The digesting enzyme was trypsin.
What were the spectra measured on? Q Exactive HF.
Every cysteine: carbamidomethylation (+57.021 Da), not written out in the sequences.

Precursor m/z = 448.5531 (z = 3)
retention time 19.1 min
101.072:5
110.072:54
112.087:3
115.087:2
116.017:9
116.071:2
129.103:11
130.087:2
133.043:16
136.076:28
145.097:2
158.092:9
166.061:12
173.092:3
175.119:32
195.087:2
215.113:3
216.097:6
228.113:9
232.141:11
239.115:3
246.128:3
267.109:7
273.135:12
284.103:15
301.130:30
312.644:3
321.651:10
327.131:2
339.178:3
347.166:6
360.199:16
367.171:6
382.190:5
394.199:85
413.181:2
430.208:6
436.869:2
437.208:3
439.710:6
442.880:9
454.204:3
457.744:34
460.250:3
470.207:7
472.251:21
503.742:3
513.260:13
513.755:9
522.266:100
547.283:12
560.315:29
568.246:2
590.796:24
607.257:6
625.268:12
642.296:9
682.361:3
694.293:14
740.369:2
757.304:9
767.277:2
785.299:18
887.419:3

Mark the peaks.
101.072 immonium Q
110.072 immonium H
112.087 immonium R-NH3
136.076 immonium Y
158.092 y1-NH3
175.119 y1
216.097 int(SQ)
239.115 int(HE-CO)
267.109 int(HE)
273.135 a2
301.130 b2
394.199 y10+++
442.880 precursor-NH3+++
457.744 y8++
472.251 y4
513.260 y9-H2O++
513.755 y9-NH3++
522.266 y9++
590.796 y10++
682.361 y6-NH3

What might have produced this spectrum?
  YHESQARPAER [99%]
Another precursor seems to contribute: ATGHSGGGCISQGR/3 at m/z 448.87, with b2 173.092, y2 232.141, y3 360.199, b4 367.171, b5 454.204, y5 560.315, b7 568.246, b8 625.268, b9 785.299